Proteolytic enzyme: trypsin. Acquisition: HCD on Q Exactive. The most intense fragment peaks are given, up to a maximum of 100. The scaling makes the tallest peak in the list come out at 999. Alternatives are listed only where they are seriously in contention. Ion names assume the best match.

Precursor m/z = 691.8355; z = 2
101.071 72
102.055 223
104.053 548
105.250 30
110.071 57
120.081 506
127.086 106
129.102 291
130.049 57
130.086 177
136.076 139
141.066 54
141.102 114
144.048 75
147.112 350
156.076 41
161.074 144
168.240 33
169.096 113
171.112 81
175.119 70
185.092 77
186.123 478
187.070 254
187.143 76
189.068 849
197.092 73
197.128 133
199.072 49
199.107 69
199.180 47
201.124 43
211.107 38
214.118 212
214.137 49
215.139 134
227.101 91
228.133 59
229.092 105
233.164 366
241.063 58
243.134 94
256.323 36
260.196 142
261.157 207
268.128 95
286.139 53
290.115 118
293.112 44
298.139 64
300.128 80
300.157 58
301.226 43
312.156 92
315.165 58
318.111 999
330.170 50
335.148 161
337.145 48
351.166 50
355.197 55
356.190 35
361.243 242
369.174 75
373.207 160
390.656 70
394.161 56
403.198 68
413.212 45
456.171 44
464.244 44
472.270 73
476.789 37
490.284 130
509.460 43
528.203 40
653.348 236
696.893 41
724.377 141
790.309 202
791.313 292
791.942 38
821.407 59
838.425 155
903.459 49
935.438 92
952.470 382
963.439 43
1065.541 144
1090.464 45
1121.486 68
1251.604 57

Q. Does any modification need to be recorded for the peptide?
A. No, none.

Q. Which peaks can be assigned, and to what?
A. 147.112 y1 +K | 260.196 y2 +L | 361.243 y3 +T | 490.284 y4 +E | 653.348 y5 +Y | 724.377 y6 +A | 838.425 y7 +N | 952.470 y8 +N | 1065.541 y9 +I | 1251.604 y11 +GE | 189.068 b2 +MG | 318.111 b3 +E | 129.102 y1-H2O | 130.086 y1-NH3 | 472.270 y4-H2O | 821.407 y7-NH3 | 935.438 y8-NH3 | 528.203 b5-NH3 | 161.074 a2 | 290.115 a3 | 187.070 int(GE) | 187.143 int(TL-CO) | 197.128 int(TL-H2O) | 215.139 int(TL) | 228.133 int(IN) | 229.092 int(NN) | 243.134 int(EI) | 293.112 int(YE) | 300.128 int(NNA) | 300.157 int(GEI) | 394.161 int(YET) | 413.212 int(INNA) | 102.055 imm(E) | 104.053 imm(M) | 136.076 imm(Y)

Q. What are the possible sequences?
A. MGEINNAYETLK
ID confidence: 0.99
Lower-ranked matches: none

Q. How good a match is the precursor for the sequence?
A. With a calculated m/z of 691.8347, the error comes to +1.2 ppm.